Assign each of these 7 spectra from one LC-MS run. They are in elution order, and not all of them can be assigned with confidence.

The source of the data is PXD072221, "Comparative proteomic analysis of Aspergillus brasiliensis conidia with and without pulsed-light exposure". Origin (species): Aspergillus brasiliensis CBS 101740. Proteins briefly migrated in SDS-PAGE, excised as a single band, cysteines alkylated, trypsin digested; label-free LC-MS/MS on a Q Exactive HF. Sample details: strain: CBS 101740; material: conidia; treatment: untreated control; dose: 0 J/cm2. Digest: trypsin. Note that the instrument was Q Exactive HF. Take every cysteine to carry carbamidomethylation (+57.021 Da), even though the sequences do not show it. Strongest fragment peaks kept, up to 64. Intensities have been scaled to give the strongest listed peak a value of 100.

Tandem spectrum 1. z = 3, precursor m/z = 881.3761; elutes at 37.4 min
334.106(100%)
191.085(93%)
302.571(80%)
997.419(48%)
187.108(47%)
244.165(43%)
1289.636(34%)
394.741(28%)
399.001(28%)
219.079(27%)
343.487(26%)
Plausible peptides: {"SMDVVDDEDVDMDEADEETKKPK at M+2": 0.60}
What each peak is: 191.085 = a2 | 219.079 = b2 | 244.165 = y2 | 334.106 = b3 | 997.419 = y17++

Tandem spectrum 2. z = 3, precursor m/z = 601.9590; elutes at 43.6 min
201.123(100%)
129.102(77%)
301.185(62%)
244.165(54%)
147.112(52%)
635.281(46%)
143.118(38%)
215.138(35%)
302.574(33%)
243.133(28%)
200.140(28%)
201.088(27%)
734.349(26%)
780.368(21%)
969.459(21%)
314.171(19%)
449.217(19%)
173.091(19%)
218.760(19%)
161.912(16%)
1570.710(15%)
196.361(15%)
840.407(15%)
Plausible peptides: {"LEAKDGPEEVVDAMGNK at M+2": 0.99}
Modified residues: none
Elemental formula: C75H124N20O29S
Calculated monoisotopic mass: 1800.8564 Da
Bond coverage: 8 of 16
Protein's organism: Aspergillus brasiliensis
What each peak is: 129.102 = y1-H2O | 147.112 = y1 | 215.138 = a2 | 243.133 = b2 | 314.171 = b3 | 449.217 = y4 | 635.281 = y6 | 734.349 = y7 | 780.368 = y15++ | 840.407 = b8 | 969.459 = b9

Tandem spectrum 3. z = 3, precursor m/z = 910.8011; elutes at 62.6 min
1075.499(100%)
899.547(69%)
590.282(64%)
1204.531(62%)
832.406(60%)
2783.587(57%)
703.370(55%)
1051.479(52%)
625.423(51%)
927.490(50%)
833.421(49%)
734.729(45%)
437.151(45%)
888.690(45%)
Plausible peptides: {"KTTLQLLTPEDATLENEELSQEAR at M+1": 0.90}
Modified residues: none
Elemental formula: C115H193N31O45
Calculated monoisotopic mass: 2728.3767 Da
Bond coverage: 6 of 23
Protein's organism: Aspergillus brasiliensis
What each peak is: 590.282 = y5 | 703.370 = y6 | 832.406 = y7 | 899.547 = b8 | 1075.499 = y9 | 1204.531 = y10

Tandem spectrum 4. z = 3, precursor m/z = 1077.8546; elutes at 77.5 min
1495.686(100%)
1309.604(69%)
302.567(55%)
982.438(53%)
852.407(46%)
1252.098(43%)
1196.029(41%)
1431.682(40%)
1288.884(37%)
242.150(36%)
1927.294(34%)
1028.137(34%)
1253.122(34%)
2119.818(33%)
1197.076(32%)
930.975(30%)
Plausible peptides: {"IQEELDLDVLVHGEPERNDMVQYFGER at M+1": 0.60}
What each peak is: 242.150 = b2 | 982.438 = y16++ | 1252.098 = y21++ | 1309.604 = y22++

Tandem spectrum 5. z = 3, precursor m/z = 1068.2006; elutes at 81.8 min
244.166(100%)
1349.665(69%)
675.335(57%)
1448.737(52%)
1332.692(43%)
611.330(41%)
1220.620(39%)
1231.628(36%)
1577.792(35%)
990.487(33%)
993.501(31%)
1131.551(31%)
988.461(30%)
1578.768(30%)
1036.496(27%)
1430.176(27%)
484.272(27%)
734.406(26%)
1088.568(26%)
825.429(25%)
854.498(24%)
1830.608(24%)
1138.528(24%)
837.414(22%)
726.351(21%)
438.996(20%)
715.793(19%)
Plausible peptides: {"AILDAIHDGSLNEVEYETYDVFNLHVPK at M+1": 0.90}
Modified residues: none
Elemental formula: C145H217N35O47
Calculated monoisotopic mass: 3200.5666 Da
Bond coverage: 12 of 27
Protein's organism: Aspergillus brasiliensis
What each peak is: 244.166 = y2 | 484.272 = b5 | 675.335 = b13++ | 734.406 = b7 | 854.498 = y7 | 993.501 = b10 | 1088.568 = b11-H2O | 1220.620 = b12 | 1231.628 = y10 | 1332.692 = y11 | 1349.665 = b13 | 1430.176 = b25++ | 1448.737 = b14 | 1577.792 = b15

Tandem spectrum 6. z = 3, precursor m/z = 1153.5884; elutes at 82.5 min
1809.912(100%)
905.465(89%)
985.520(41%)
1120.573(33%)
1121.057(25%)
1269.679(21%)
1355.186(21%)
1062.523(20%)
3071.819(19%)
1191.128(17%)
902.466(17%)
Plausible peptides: {"STFATQ(deam)LGLDLAPSFVPGTGDIAAAAPFHQTSIR": 0.30, "STFATQLGLDLAPSFVPGTGDIAAAAPFHQTSIR at M+1": 0.30}
A deamidated peptide is hard to tell from a heavier isotope of the unmodified one.
What each peak is under the best match: 902.466 = b9-H2O | 905.465 = y18++ | 985.520 = y8 | 1120.573 = y22++ | 1269.679 = y12 | 1355.186 = y27++ | 1809.912 = y18

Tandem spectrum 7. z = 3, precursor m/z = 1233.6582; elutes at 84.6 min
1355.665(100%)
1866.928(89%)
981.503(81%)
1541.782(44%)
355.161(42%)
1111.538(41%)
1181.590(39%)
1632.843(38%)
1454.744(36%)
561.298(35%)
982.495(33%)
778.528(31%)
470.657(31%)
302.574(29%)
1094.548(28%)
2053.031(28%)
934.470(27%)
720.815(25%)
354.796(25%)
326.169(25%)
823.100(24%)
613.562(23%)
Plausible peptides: {"LQKPVLVIAITDGQPAGEPLDSVSSSISYAVSEVAR at M+2": 0.35, "LQKPVLVIAITDGQ(deam)PAGEPLDSVSSSISYAVSEVAR at M+1": 0.20}
A deamidated peptide is hard to tell from a heavier isotope of the unmodified one.
What each peak is under the best match: 326.169 = internal-PLD | 355.161 = internal-PAGE | 561.298 = y5 | 778.528 = b7 | 981.503 = y9 | 1355.665 = y13 | 1454.744 = y14 | 1541.782 = y15 | 1866.928 = y18 | 2053.031 = y20